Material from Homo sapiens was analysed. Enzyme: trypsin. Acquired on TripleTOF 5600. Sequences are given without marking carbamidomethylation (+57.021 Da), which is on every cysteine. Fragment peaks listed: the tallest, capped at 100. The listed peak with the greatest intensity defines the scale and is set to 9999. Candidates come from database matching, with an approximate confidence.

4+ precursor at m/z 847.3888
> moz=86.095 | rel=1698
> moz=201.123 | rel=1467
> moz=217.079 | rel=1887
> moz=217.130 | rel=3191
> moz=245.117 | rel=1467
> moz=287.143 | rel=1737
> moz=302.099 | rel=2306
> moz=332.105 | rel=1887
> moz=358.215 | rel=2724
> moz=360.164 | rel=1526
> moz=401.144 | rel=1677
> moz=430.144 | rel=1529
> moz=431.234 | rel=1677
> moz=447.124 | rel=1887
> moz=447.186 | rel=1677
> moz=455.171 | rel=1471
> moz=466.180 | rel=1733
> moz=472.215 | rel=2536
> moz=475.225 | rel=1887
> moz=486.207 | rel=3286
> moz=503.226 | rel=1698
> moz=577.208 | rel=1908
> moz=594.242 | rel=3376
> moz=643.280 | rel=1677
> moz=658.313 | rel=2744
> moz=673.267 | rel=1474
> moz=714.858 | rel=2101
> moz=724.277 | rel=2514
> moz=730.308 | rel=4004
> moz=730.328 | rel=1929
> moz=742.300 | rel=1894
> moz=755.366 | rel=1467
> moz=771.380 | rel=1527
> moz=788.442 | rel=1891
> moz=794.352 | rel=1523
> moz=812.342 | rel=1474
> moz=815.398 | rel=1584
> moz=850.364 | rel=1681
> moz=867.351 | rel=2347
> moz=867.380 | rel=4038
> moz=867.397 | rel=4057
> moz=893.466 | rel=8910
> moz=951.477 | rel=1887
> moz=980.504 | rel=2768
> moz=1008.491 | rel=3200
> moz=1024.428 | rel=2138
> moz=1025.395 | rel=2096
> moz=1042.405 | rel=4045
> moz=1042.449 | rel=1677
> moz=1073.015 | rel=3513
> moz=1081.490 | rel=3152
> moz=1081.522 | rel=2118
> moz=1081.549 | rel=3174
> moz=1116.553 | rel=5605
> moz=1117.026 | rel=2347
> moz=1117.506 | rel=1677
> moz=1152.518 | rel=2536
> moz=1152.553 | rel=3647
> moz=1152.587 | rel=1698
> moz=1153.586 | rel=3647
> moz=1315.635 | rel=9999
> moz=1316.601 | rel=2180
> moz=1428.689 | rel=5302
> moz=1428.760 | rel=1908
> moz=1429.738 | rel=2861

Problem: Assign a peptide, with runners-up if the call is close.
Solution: QASCFFADDISEDDPFLLYATLHSGNHCR (prob. 99%)

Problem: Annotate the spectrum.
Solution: 472.215 is y3 | 643.280 is y5 | 730.308 is y6 | 867.351 is y7 | 1081.490 is y9 | 1152.518 is y10 | 1315.635 is y11 | 658.313 is y11^2+ | 1428.689 is y12 | 714.858 is y12^2+ | 771.380 is y13^2+ | 893.466 is y15^2+ | 1008.491 is y17^2+ | 1073.015 is y18^2+ | 287.143 is b3 | 594.242 is b5 | 812.342 is b7 | 1042.405 is b9 | 850.364 is y7-17 | 430.144 is b4-17 | 577.208 is b5-17 | 724.277 is b6-17 | 794.352 is b7-18 | 1025.395 is b9-17 | 302.099 is internal ADD | 358.215 is internal PFL | 466.180 is internal ASCF | 86.095 is imm. L/I

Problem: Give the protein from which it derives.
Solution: Mitochondrial ribonuclease P catalytic subunit (PRORP, O15091), residues 466 to 494.

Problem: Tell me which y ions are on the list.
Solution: y3, y5, y6, y7, y9, y10, y11, y12, y13, y15, y17 and y18.

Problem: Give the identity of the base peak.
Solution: The peak at m/z 1315.635 is y11: the last 11 residues (YATLHSGNHCR), charge 1+.